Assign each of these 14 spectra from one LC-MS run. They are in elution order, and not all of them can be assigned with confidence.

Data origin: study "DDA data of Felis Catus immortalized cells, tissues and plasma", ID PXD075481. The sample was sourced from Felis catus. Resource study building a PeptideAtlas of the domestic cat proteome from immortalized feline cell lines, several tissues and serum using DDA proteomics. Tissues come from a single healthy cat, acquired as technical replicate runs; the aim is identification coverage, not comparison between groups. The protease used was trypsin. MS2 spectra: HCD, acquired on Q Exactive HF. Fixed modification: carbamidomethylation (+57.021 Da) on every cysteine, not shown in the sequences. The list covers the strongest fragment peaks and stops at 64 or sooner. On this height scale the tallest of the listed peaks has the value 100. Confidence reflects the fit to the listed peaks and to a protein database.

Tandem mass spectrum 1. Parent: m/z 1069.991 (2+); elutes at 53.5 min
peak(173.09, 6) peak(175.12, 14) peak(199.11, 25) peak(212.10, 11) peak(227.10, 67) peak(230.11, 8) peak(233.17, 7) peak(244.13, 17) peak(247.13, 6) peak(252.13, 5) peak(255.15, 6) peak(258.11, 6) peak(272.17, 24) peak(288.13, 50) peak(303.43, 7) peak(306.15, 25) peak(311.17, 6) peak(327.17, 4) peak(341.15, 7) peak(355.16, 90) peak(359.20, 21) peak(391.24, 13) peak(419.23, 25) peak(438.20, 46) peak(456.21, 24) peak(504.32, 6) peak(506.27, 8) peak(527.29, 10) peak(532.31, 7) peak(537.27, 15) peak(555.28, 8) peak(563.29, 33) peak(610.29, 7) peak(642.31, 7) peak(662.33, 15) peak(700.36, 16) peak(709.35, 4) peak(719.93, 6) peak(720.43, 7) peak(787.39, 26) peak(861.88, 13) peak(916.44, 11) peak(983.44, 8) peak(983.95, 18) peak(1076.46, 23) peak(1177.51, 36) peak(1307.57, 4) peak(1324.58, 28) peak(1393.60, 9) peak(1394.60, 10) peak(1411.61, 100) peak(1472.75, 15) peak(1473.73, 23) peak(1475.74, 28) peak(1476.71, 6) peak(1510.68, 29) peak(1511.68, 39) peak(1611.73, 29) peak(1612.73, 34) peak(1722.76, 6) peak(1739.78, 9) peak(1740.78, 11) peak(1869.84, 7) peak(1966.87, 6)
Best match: ATPEQTVSFTCESHGFSPR as its M+1 isotope (very high)
Explained peaks:
175.12 y(1)
272.17 y(2)
359.20 y(3)
506.27 y(4)
563.29 y(5)
700.36 y(6)
787.39 y(7)
916.44 y(8)
1076.46 y(9)
1177.51 y(10)
1324.58 y(11)
1411.61 y(12)
1510.68 y(13)
1611.73 y(14)
1739.78 y(15)
983.44 y(17)^2
173.09 b(2)
255.15 y(2)-17
1393.60 y(12)-18
1394.60 y(12)-17
1722.76 y(15)-17
861.88 y(15)-17^2
252.13 b(3)-18
610.29 b(6)-18
709.35 b(7)-18
199.11 internal TP
212.10 internal QT-18
227.10 internal PE
230.11 internal QT
258.11 internal EQ
355.16 internal PEQ
456.21 internal TPEQ
555.28 internal PEQTV
642.31 internal PEQTVS
1511.68 y(13)+i
1612.73 y(14)+i
1740.78 y(15)+i

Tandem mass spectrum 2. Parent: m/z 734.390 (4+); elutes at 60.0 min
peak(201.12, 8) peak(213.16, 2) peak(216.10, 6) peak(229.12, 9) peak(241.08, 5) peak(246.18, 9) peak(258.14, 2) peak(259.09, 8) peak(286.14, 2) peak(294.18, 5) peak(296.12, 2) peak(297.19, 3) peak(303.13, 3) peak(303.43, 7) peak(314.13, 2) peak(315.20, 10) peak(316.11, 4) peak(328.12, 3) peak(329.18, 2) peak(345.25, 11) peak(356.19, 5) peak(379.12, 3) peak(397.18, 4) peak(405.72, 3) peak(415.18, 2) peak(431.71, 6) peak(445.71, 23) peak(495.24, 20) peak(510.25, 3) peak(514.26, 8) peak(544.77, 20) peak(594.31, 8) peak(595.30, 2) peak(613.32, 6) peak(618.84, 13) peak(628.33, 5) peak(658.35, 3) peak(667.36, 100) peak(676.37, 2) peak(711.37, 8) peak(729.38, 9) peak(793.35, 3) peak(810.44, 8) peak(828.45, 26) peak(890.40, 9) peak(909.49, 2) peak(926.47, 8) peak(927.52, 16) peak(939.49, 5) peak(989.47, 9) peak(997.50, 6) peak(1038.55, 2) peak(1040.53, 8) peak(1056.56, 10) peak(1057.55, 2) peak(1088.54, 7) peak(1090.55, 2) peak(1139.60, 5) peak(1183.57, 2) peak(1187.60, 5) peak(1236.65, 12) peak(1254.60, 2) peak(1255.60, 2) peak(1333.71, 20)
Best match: KSVPSETVVEESSAGLPPVTDENHVVVK as its M+1 isotope (high)
Explained peaks:
246.18 y(2)
345.25 y(3)
939.49 y(8)
1040.53 y(9)
1139.60 y(10)
1236.65 y(11)
618.84 y(11)^2
1333.71 y(12)
667.36 y(12)^2
315.20 b(3)
628.33 b(6)
729.38 b(7)
828.45 b(8)
927.52 b(9)
1056.56 b(10)
658.35 y(12)-18^2
297.19 b(3)-18
711.37 b(7)-18
356.19 b(7)-18^2
810.44 b(8)-18
405.72 b(8)-18^2
1038.55 b(10)-18
1255.60 b(12)-17
201.12 internal TV
216.10 internal SAG
229.12 internal VE
241.08 internal EE-18
259.09 internal EE
294.18 internal PPV
296.12 internal PSE-18
314.13 internal PSE
329.18 internal SAGL
415.18 internal PSET
514.26 internal PSETV
613.32 internal PSETVV

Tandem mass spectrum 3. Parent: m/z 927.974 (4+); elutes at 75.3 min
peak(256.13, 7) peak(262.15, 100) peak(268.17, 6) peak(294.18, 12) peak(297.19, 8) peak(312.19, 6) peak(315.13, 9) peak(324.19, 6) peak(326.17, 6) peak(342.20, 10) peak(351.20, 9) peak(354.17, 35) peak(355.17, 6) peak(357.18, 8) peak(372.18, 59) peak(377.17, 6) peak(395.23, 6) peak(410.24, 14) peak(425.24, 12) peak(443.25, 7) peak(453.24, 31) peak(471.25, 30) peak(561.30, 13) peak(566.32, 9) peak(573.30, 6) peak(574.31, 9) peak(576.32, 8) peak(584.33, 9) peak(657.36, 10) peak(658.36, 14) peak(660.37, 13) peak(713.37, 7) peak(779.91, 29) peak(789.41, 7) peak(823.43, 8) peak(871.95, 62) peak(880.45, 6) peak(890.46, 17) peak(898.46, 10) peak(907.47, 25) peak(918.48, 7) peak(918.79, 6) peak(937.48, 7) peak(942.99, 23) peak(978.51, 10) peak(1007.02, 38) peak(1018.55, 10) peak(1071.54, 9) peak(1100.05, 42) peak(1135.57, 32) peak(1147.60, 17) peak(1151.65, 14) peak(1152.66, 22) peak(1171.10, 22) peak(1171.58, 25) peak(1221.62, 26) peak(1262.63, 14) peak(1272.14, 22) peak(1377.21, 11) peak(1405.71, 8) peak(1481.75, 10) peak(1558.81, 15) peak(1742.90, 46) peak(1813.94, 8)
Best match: EIEVLENAGPLTTAAGEGAAAPSPAKDEKTEVALDSR as its M+1 isotope (very high)
Explained peaks:
262.15 y(2)
377.17 y(3)
561.30 y(5)
660.37 y(6)
789.41 y(7)
890.46 y(8)
1018.55 y(9)
1147.60 y(10)
574.31 y(10)^2
1262.63 y(11)
1558.81 y(14)
779.91 y(14)^2
823.43 y(15)^2
1742.90 y(16)
871.95 y(16)^2
1813.94 y(17)
907.47 y(17)^2
942.99 y(18)^2
978.51 y(19)^2
1007.02 y(20)^2
1071.54 y(21)^2
1100.05 y(22)^2
1135.57 y(23)^2
1171.10 y(24)^2
1221.62 y(25)^2
1272.14 y(26)^2
1377.21 y(28)^2
918.48 y(28)^3
1405.71 y(29)^2
937.48 y(29)^3
372.18 b(3)
471.25 b(4)
584.33 b(5)
713.37 b(6)
898.46 b(8)
354.17 b(3)-18
453.24 b(4)-18
566.32 b(5)-18
880.45 b(8)-18
443.25 a(4)
256.13 internal APS
268.17 internal GPL
294.18 internal PLT-18
297.19 internal PAK
312.19 internal PLT
315.13 internal ENA
324.19 internal IEV-18
342.20 internal IEV
357.18 internal LEN

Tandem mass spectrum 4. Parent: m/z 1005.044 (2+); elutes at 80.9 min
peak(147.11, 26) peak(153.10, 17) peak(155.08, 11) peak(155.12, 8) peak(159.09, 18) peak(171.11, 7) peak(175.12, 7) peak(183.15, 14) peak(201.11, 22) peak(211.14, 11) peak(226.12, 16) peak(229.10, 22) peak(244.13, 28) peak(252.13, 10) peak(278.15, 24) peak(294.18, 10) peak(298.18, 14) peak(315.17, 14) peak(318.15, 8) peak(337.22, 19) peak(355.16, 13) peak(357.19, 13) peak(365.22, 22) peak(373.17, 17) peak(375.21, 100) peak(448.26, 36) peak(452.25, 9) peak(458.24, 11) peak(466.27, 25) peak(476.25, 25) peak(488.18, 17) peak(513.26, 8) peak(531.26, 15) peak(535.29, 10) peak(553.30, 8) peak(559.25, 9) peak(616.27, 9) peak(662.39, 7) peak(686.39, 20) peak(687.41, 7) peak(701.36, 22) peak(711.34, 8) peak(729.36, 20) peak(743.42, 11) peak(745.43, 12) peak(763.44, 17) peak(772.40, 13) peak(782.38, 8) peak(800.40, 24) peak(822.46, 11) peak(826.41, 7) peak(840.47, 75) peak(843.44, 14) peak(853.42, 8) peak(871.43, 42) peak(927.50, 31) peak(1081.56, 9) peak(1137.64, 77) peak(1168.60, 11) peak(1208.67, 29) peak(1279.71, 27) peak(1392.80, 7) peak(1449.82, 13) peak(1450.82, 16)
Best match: KDEWGLAAPISPGPLTPMK as its M+1 isotope (very high)
Explained peaks:
147.11 y(1)
278.15 y(2)
375.21 y(3)
476.25 y(4)
686.39 y(6)
840.47 y(8)
927.50 y(9)
1137.64 y(11)
1208.67 y(12)
1279.71 y(13)
1392.80 y(14)
1449.82 y(15)
244.13 b(2)
373.17 b(3)
559.25 b(4)
616.27 b(5)
729.36 b(6)
800.40 b(7)
871.43 b(8)
1081.56 b(10)
1168.60 b(11)
357.19 y(3)-18
458.24 y(4)-18
822.46 y(8)-18
226.12 b(2)-18
355.16 b(3)-18
711.34 b(6)-18
782.38 b(7)-18
853.42 b(8)-18
701.36 b(14)-18^2
531.26 a(4)
772.40 a(7)
155.08 internal PG
171.11 internal GL
183.15 internal PI-28
201.11 internal PM-28
211.14 internal PI
229.10 internal PM
252.13 internal PGP
298.18 internal PIS
365.22 internal PGPL
452.25 internal PISPG
466.27 internal PGPLT
488.18 internal DEWG
159.09 imm(W)
1450.82 y(15)+i

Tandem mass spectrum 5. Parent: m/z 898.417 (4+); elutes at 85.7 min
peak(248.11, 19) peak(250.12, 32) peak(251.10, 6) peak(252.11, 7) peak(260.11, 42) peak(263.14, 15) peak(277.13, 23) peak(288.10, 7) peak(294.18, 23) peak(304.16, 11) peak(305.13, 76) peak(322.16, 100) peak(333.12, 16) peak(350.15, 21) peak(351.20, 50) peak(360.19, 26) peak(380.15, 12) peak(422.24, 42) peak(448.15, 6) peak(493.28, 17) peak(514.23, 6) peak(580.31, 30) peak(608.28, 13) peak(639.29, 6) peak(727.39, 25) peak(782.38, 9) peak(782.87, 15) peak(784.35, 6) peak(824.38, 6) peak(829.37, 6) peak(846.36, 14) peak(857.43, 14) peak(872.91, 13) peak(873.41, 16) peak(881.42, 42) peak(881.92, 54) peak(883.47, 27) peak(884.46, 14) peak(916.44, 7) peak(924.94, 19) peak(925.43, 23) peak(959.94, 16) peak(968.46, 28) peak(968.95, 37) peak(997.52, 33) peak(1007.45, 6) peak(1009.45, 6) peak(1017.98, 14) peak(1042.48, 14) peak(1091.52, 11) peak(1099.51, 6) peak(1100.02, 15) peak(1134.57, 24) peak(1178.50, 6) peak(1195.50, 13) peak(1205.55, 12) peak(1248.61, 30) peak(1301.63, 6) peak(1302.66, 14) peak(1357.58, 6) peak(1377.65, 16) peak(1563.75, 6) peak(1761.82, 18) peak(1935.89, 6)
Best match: WYN[Deamidated]GTNNKDTPVYVSSPTWENHNGVFSAAGFK as its M+2 isotope (high)
Explained peaks:
294.18 y(2)
351.20 y(3)
422.24 y(4)
493.28 y(5)
580.31 y(6)
727.39 y(7)
883.47 y(9)
997.52 y(10)
1134.57 y(11)
1248.61 y(12)
1377.65 y(13)
1563.75 y(14)
782.38 y(14)^2
1761.82 y(16)
881.42 y(16)^2
924.94 y(17)^2
1935.89 y(18)
968.46 y(18)^2
1017.98 y(19)^2
1099.51 y(20)^2
350.15 b(2)
1195.50 b(10)
824.38 y(15)-17^2
872.91 y(16)-17^2
916.44 y(17)-17^2
959.94 y(18)-17^2
448.15 b(3)-17
1178.50 b(10)-17
322.16 a(2)
252.11 internal NH
263.14 internal VY
360.19 internal PVY
514.23 internal PTWE
873.41 y(16)-17^2+i
881.92 y(16)^2+i
968.95 y(18)^2+i
1100.02 y(20)^2+i

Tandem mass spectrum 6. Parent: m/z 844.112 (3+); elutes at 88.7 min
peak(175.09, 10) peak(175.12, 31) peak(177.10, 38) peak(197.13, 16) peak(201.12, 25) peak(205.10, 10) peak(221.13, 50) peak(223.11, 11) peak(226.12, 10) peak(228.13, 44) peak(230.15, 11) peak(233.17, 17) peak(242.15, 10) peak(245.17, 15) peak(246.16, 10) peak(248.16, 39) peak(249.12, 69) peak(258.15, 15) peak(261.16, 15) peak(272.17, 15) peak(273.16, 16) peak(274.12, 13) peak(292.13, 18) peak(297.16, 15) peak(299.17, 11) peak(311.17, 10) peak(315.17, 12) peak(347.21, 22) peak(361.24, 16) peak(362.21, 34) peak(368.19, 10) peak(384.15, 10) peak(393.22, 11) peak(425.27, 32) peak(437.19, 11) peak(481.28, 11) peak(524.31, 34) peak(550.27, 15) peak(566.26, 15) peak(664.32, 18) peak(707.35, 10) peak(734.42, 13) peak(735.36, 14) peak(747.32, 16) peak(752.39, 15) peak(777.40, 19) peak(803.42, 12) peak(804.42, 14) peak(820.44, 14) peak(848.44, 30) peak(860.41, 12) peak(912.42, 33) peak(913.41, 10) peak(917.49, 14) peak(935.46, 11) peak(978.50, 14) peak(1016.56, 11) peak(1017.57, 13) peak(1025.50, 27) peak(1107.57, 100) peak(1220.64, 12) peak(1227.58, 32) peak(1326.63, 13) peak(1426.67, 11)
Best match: GLGFSIAGGIGN[Deamidated]QHIPGDNSIYITK (low); else GLGFSIAGGIGNQ[Deamidated]HIPGDNSIYITK (very low); else GLGFSIAGGIGNQHIPGDNSIYITK as its M+1 isotope (very low)
Explained peaks (best match):
248.16 y(2)
361.24 y(3)
524.31 y(4)
1107.57 y(10)
1220.64 y(11)
978.50 y(19)^2
228.13 b(3)
230.15 y(2)-18
752.39 b(16)-17^2
242.15 internal IAG
274.12 internal GFS-18
292.13 internal GFS
297.16 internal NSI-18
299.17 internal IAGG
315.17 internal NSI
384.15 internal PGDN

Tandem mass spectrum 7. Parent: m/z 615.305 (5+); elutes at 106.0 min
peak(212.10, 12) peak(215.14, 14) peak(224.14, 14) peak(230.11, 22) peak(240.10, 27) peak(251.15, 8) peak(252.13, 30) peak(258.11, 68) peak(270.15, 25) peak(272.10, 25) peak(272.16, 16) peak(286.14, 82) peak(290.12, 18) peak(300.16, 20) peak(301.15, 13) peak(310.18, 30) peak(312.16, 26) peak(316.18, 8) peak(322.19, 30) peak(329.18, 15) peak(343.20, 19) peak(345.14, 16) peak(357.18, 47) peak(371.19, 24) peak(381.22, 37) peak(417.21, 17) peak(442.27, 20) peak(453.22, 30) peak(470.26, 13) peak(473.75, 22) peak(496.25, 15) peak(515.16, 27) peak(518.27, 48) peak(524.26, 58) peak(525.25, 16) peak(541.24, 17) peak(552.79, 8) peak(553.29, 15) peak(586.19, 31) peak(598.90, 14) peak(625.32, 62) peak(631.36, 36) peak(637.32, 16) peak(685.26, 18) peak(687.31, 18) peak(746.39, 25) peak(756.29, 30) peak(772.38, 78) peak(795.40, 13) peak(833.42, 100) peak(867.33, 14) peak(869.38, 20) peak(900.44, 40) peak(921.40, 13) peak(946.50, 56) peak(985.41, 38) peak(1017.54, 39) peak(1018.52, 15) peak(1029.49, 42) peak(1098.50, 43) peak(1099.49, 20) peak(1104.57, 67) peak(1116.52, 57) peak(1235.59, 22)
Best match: VADALTQAVAHM[Oxidation]DDLPTAMSALSDLHAYK as its M+1 isotope (low); else VADALTQAVAHMDDLPTAM[Oxidation]SALSDLHAYK as its M+1 isotope (very low)
Too few site-determining ions to place the modification firmly.
Explained peaks (best match):
310.18 y(2)
381.22 y(3)
518.27 y(4)
631.36 y(5)
316.18 y(5)^2
746.39 y(6)
833.42 y(7)
417.21 y(7)^2
946.50 y(8)
473.75 y(8)^2
1017.54 y(9)
1104.57 y(10)
552.79 y(10)^2
286.14 b(3)
357.18 b(4)
470.26 b(5)
553.29 b(6)-18
329.18 a(4)
442.27 a(5)
252.13 internal PTA-18
258.11 internal ADA
270.15 internal PTA
272.10 internal AMS-18
272.16 internal SAL
290.12 internal AMS
300.16 internal DAL
301.15 internal TQA
322.19 internal LHA
343.20 internal LTQ
371.19 internal ADAL
515.16 internal HM[Oxidation]DD

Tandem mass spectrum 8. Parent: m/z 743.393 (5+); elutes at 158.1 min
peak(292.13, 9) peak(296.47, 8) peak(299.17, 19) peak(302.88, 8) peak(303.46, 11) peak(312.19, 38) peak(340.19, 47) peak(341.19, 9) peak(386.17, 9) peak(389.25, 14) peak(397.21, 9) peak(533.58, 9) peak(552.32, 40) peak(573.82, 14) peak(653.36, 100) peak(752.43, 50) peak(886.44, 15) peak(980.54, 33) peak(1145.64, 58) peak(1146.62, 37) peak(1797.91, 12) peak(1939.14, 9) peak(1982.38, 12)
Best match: VAQYMADVLEDSKDKVQENLLANGVDLVTYITR as its M+2 isotope (low); else VAQYMADVLEDSKDKVQENLLAN[Deamidated]GVDLVTYITR as its M+1 isotope (very low); else VAQYMADVLEDSKDKVQEN[Deamidated]LLANGVDLVTYITR as its M+1 isotope (very low)
A deamidated peptide is hard to tell from a heavier isotope of the unmodified one.
Explained peaks (best match):
389.25 y(3)
552.32 y(4)
653.36 y(5)
752.43 y(6)
980.54 y(8)
299.17 b(3)
1797.91 y(32)-17^2
292.13 internal QY
386.17 internal NGVD

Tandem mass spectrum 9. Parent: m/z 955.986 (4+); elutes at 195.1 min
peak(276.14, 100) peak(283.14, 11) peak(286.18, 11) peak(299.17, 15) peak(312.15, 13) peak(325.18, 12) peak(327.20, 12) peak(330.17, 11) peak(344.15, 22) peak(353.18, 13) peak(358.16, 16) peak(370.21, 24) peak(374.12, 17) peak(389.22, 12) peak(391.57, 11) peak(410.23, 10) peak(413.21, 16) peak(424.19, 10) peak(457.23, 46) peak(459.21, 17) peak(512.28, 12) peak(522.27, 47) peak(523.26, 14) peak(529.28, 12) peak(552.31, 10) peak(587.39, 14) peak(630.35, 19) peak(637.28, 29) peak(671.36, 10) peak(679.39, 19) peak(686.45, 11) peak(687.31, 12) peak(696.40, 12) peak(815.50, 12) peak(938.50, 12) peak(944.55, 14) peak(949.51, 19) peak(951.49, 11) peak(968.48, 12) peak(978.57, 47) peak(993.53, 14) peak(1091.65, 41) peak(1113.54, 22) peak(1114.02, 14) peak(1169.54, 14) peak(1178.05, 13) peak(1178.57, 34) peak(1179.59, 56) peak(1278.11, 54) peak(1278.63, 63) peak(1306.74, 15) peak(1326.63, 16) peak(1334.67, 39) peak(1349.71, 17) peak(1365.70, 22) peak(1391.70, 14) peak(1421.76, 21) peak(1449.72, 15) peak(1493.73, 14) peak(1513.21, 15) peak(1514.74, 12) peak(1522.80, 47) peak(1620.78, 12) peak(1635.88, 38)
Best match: VNLNAALVEDIISLEEVDEEMKSVTEALKDNFNK as its M+1 isotope (high)
Explained peaks:
522.27 y(4)
637.28 y(5)
949.51 y(8)
1179.59 y(10)
1365.70 y(12)
1113.54 y(19)^2
1178.05 y(20)^2
1278.11 y(22)^2
1334.67 y(23)^2
1513.21 y(26)^2
327.20 b(3)
512.28 b(5)
696.40 b(7)
1169.54 y(20)-17^2
679.39 b(7)-17
951.49 precursor-17^4
299.17 internal LNA
312.15 internal SLE-18
330.17 internal SLE
344.15 internal VED
358.16 internal EDI
370.21 internal LNAA
413.21 internal NLNA
457.23 internal LVED

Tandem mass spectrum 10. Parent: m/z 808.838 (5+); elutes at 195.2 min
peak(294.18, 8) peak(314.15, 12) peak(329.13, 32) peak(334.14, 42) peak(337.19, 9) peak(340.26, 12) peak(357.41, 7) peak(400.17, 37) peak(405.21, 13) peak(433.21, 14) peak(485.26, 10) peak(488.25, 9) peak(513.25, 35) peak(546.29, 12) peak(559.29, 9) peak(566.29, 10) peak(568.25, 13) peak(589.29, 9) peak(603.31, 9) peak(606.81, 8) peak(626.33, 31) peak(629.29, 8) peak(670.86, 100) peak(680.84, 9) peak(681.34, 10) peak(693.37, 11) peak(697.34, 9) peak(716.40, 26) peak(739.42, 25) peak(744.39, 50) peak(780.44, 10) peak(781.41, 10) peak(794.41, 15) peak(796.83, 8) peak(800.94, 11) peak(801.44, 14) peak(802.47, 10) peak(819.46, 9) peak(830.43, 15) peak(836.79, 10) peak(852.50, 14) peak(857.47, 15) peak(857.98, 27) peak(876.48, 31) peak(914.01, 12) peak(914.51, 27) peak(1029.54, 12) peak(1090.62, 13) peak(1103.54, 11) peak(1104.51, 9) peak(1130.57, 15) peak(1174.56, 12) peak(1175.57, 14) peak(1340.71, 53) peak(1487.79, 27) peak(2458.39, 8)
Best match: FADVLGLEEEALGSVPAPACALLLLFPLTAQHENFRK as its M+3 isotope (high)
Explained peaks:
693.37 y(5)
830.43 y(6)
1029.54 y(8)
1130.57 y(9)
1340.71 y(11)
670.86 y(11)^2
1487.79 y(12)
744.39 y(12)^2
800.94 y(13)^2
857.47 y(14)^2
914.01 y(15)^2
780.44 y(20)^3
334.14 b(3)
433.21 b(4)
546.29 b(5)
603.31 b(6)
716.40 b(7)
1103.54 b(10)
1174.56 b(11)
405.21 a(4)
329.13 internal PAC
337.19 internal PAPA
340.26 internal LLL
400.17 internal APAC
513.25 internal PACAL
568.25 internal PAPACA
626.33 internal PACALL
857.98 y(14)^2+i
914.51 y(15)^2+i
1175.57 b(11)+i

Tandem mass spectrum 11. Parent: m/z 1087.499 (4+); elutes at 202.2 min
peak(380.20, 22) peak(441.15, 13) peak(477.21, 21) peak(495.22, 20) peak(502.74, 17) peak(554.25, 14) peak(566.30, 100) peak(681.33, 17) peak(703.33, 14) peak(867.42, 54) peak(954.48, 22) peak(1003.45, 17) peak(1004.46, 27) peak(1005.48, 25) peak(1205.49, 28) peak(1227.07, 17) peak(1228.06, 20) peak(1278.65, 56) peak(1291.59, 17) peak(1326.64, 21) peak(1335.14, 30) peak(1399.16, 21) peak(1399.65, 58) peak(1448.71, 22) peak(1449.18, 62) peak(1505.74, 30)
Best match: ELHDM[Oxidation]FVDMAMLVESQ[Deamidated]GEMIDRIEYNVEHSVDYVER as its M+1 isotope (low); else ELHDMFVDM[Oxidation]AMLVESQGEMIDRIEYNVEHSVDYVER as its M+2 isotope (very low); else ELHDM[Oxidation]FVDMAMLVESQGEMIDRIEYNVEHSVDYVER as its M+2 isotope (very low); else ELHDM[Oxidation]FVDMAMLVESQGEMIDRIEYN[Deamidated]VEHSVDYVER as its M+1 isotope (very low)
Explained peaks (best match):
566.30 y(4)
681.33 y(5)
867.42 y(7)
1004.46 y(8)
502.74 y(8)^2
954.48 y(15)^2
1227.07 y(20)^2
1291.59 y(21)^2
1335.14 y(22)^2
1399.65 y(23)^2
1449.18 y(24)^2
1505.74 y(25)^2
380.20 b(3)
495.22 b(4)
1205.49 b(10)
1003.45 y(16)-17^2
477.21 b(4)-18

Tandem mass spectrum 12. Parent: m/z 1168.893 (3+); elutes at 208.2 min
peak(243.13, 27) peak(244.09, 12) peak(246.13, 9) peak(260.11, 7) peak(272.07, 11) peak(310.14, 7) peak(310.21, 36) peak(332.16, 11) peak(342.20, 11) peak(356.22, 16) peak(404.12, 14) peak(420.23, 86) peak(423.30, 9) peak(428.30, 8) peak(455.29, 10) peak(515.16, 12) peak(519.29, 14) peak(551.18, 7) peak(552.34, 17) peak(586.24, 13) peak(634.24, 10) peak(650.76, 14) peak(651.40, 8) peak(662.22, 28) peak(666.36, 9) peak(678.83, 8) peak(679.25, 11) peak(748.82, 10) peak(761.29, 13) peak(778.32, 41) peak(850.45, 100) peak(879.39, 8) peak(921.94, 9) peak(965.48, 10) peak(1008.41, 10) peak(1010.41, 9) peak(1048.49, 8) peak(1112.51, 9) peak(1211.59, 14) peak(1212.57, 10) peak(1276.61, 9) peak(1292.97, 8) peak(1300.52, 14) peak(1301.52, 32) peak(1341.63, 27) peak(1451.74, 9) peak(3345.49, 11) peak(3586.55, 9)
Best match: QCDQFVTEYEPVLIEVLVEVM[Oxidation]DPSFVCLK as its M+2 isotope (high)
Explained peaks:
420.23 y(3)
519.29 y(4)
666.36 y(5)
850.45 y(7)
965.48 y(8)
1112.51 y(9)
1211.59 y(10)
404.12 b(3)
679.25 b(5)
778.32 b(6)
1008.41 b(8)
1300.52 b(10)
272.07 b(2)-17
515.16 b(4)-17
662.22 b(5)-17
761.29 b(6)-17
243.13 internal IE
244.09 internal DQ
260.11 internal VC
310.21 internal PVL
332.16 internal PSF
342.20 internal IEV
356.22 internal LIE
423.30 internal PVLI
455.29 internal VLIE
552.34 internal PVLIE
1301.52 b(10)+i

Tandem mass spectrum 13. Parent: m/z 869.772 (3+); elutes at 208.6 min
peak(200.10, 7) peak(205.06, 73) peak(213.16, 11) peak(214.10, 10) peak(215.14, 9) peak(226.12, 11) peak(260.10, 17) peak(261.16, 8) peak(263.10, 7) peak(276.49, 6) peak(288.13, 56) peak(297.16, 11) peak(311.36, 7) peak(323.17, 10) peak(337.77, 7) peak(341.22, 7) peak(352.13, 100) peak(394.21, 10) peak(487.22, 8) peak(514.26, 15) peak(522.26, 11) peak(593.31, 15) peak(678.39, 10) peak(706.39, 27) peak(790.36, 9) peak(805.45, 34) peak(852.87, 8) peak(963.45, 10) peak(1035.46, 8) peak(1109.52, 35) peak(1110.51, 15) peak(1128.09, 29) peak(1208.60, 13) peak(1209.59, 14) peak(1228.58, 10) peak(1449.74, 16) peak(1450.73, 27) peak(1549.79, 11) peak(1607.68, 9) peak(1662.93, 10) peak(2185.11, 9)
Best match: M[Oxidation]GFPPGAAQALVLQ[Deamidated]VFTAFEHMAR as its M+1 isotope (moderate); else M[Oxidation]GFPPGAAQ[Deamidated]ALVLQVFTAFEHMAR as its M+1 isotope (very low)
Explained peaks (best match):
514.26 y(4)
1109.52 y(9)
1450.73 y(12)
1549.79 y(13)
1128.09 y(21)^2
205.06 b(2)
352.13 b(3)
288.13 b(3)-64
200.10 internal AQ
213.16 internal LV
226.12 internal PGA
297.16 internal PGAA
323.17 internal PPGA
394.21 internal PPGAA

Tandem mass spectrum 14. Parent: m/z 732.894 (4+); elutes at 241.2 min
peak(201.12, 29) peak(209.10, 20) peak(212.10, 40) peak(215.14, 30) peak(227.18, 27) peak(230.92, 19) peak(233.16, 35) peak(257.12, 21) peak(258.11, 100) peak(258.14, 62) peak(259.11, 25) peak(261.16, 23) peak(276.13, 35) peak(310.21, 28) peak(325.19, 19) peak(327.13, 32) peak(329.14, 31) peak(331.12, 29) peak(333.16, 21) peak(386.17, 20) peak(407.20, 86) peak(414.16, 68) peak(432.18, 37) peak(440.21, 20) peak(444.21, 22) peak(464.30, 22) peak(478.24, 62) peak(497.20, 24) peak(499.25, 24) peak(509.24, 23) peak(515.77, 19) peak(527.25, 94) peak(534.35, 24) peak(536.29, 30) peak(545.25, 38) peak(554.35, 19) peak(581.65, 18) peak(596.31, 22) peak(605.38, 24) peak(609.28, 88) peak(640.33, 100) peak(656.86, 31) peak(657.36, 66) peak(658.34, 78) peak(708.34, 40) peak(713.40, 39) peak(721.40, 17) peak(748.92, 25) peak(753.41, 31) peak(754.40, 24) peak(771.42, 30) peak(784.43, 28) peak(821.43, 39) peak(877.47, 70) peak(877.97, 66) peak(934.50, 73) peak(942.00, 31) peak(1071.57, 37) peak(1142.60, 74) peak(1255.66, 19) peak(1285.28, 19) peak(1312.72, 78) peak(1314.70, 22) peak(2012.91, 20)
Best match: LSDQTILFQGAGEAALGIAHLIVMAMEK as its M+1 isotope (high)
Explained peaks:
407.20 y(3)
478.24 y(4)
609.28 y(5)
708.34 y(6)
821.43 y(7)
934.50 y(8)
1071.57 y(9)
536.29 y(9)^2
1142.60 y(10)
1312.72 y(12)
656.86 y(12)^2
713.40 y(13)^2
748.92 y(14)^2
784.43 y(15)^2
877.47 y(17)^2
201.12 b(2)
444.21 b(4)
545.25 b(5)
658.34 b(6)
771.42 b(7)
258.14 y(2)-18
527.25 b(5)-18
640.33 b(6)-18
753.41 b(7)-18
754.40 b(7)-17
209.10 internal AH
215.14 internal TI
227.18 internal IL
233.16 internal LF-28
257.12 internal QGA
258.11 internal AGE
261.16 internal LF
276.13 internal FQ
329.14 internal AGEA
331.12 internal SDQ
333.16 internal FQG
432.18 internal SDQT
657.36 y(12)^2+i